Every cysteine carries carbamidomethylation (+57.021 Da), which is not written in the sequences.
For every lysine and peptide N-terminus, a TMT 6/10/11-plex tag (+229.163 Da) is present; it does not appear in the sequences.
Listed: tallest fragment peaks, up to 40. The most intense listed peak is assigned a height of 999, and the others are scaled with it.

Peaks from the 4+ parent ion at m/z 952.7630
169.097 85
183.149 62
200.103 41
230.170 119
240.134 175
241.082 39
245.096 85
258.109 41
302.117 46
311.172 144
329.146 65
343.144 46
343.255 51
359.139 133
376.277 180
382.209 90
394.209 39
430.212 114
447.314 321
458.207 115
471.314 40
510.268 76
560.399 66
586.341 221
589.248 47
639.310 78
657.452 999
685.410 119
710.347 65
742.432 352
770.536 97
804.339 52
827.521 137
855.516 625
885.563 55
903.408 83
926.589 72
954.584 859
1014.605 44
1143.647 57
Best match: IQDVGLVPMGGVM(+15.99)SGAVPAAAAQEAVEEDIPIAK
Match probability: 0.45
Other candidates: IQDVGLVPM(+15.99)GGVMSGAVPAAAAQEAVEEDIPIAK, 0.45
Localization is not certain.
From protein: Large ribosomal subunit protein bL12m (MRPL12, P52815); Species: Homo sapiens; Neutral mass: 3807.023 Da
Assignments for the first candidate: 169.097 [PA internal], 200.103 [AQ internal], 230.170 [whole tag], 240.134 [PAA internal], 258.109 [QE internal], 311.172 [PAAA internal], 329.146 [AQE internal], 343.144 [PMGG internal], 343.255 [b1], 376.277 [y1], 382.209 [PAAAA internal], 447.314 [y2], 471.314 [b2], 510.268 [PAAAAQ internal], 560.399 [y3], 586.341 [b3], 589.248 [PMGGVM(+15.99) internal], 657.452 [y4], 685.410 [b4], 742.432 [b5], 770.536 [y5], 827.521 [a6], 855.516 [b6], 885.563 [y6], 926.589 [a7], 954.584 [b7], 1014.605 [y7], 1143.647 [y8]

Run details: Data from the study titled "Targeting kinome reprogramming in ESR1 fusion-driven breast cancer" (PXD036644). Organisms in this study: Homo sapiens and Mus musculus. Sample conditions: material: patient-derived xenograft tumor; clinical group: ER-positive breast cancer; fraction: 04. The enzyme used for digestion was trypsin. Instrument: LTQ Orbitrap, HCD.